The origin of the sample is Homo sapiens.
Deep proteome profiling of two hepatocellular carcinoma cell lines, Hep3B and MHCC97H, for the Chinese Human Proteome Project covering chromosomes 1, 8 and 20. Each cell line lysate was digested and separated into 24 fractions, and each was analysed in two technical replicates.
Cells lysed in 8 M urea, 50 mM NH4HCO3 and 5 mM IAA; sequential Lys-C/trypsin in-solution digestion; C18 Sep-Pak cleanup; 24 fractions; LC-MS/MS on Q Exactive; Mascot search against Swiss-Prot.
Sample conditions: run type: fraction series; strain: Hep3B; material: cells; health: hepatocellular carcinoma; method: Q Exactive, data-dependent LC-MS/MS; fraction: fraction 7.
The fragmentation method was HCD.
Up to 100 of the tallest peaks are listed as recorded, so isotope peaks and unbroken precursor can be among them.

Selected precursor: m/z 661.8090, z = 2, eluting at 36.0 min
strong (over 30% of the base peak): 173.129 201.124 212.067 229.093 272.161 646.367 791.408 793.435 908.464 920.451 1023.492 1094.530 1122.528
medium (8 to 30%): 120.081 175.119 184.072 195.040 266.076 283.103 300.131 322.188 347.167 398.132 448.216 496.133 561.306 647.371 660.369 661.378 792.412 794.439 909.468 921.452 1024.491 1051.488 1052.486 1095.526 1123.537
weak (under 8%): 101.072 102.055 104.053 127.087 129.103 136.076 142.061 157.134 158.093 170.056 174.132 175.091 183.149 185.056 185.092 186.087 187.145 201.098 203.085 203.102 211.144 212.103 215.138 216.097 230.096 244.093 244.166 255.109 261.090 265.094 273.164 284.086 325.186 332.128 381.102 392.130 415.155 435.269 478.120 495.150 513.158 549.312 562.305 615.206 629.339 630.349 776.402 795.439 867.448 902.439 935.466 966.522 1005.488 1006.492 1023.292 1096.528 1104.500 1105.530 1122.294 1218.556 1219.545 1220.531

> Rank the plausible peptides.
NNADDFPNLFR
How sure: 99%

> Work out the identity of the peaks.
| m/z | ion |
|---|---|
| 120.081 | immonium F |
| 158.093 | y1-17 |
| 175.119 | y1 |
| 186.087 | internal-NA |
| 201.098 | a2 |
| 212.067 | b2-17 |
| 212.103 | internal-PN |
| 229.093 | b2 |
| 230.096 | b2 iso1 |
| 283.103 | b3-17 |
| 300.131 | b3 |
| 322.188 | y2 |
| 325.186 | internal-PNL |
| 398.132 | b4-17 |
| 415.155 | b4 |
| 435.269 | y3 |
| 513.158 | b5-17 |
| 549.312 | y4 |
| 629.339 | y5-17 |
| 646.367 | y5 |
| 647.371 | y5 iso1 |
| 776.402 | y6-17 |
| 793.435 | y6 |
| 794.439 | y6 iso1 |
| 795.439 | y6 iso2 |
| 908.464 | y7 |
| 909.468 | y7 iso1 |
| 1005.488 | y8-18 |
| 1006.492 | y8-18 iso1 |
| 1023.492 | y8 |
| 1024.491 | y8 iso1 |
| 1094.530 | y9 |
| 1095.526 | y9 iso1 |
| 1096.528 | y9 iso2 |

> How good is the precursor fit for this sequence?
That is an error of -1.3 ppm, since the calculated m/z is 661.8098.

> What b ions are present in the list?
b2, b3 and b4.

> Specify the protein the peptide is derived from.
Acetyl-CoA carboxylase 1 (ACACA, Q13085), residues 325 to 335.